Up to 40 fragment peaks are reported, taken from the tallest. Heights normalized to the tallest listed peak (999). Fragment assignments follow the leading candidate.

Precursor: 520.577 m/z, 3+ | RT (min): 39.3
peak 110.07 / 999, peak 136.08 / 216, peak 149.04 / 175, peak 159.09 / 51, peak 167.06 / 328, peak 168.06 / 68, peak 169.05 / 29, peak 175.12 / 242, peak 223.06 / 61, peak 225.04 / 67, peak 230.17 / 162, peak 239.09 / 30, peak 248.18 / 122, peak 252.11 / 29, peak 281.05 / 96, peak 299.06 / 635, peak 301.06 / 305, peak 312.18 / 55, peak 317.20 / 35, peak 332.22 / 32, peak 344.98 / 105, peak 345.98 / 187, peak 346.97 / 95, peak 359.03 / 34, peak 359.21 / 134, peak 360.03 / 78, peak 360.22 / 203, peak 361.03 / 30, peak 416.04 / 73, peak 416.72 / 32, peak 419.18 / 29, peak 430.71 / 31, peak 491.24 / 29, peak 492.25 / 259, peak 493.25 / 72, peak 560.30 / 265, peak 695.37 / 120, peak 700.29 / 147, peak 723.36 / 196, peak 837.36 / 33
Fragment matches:
175.12	y1 +R
312.18	y2 +H
700.29	y5 +NC[Carbamidomethyl]N
837.36	y6 +H
419.18	y6²⁺
317.20	b1 +[TMT6plex]-S
560.30	b3 +WG
723.36	b4 +Y
430.71	b5²⁺ +H
695.37	a4
110.07	H immonium
136.08	Y immonium
159.09	W immonium
230.17	intact tag
Peptide call: [TMT6plex]-SWGYHNC[Carbamidomethyl]NHR (secure, 99%)
Chemical formula: C64[13C]4H95N22[15N]O18S
Monoisotopic mass: 1558.7051 Da
Intensity explained: 44%
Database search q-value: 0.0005
Order taken from the database: W2-G3, N6-N8

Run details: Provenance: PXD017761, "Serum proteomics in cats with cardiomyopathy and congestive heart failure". Sample organism: Felis catus. Proteolytic enzyme: trypsin. Acquisition was done on Q Exactive.